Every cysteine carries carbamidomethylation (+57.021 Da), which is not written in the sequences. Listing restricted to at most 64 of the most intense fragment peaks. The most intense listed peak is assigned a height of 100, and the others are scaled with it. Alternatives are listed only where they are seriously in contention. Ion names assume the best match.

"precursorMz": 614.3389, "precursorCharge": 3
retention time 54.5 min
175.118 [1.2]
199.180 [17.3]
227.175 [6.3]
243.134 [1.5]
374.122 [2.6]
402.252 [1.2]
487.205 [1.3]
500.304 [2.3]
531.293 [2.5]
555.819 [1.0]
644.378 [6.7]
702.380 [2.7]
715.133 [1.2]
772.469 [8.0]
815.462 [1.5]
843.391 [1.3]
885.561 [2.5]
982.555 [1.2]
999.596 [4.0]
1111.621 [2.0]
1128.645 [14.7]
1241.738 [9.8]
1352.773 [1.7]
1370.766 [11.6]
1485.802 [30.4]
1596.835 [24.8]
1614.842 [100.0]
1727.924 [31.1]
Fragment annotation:
175.118 → y1
199.180 → a2
227.175 → b2
243.134 → internal-LE
374.122 → internal-EDE
402.252 → y3
487.205 → internal-LEDE
500.304 → y8++
531.293 → y4
555.819 → y9-H2O++
644.378 → y5
772.469 → y6
885.561 → y7
982.555 → y8-NH3
999.596 → y8
1111.621 → y9-NH3
1128.645 → y9
1241.738 → y10
1352.773 → y11-H2O
1370.766 → y11
1485.802 → y12
1596.835 → y13-H2O
1614.842 → y13
1727.924 → y14
Best candidate: LLEDEIENLKLEQVR [99%]
Formula: C80H137N21O28 | Error: +0.4 ppm | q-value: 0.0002 | Protein's organism: Drosophila melanogaster | Neutral mass: 1839.995 Da | Order not fixed by the main ion series: Q13-V14

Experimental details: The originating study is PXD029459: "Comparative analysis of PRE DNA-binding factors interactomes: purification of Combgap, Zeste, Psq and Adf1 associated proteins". The sample was prepared from Drosophila melanogaster. Affinity purification coupled to mass spectrometry was used to identify proteins associated with four Polycomb Response Element DNA-binding factors (Combgap, Psq, Zeste and Adf1) in Drosophila. Nuclear extracts from S2 cells were immunoprecipitated with polyclonal antibodies against each factor or with non-immune rabbit IgG as a control, each in triplicate. Sample details: strain: S2 cells; material: nuclear extract; extract: immunoprecipitation eluate. The digesting enzyme was trypsin. Tandem mass spectra were obtained on Orbitrap Fusion Lumos.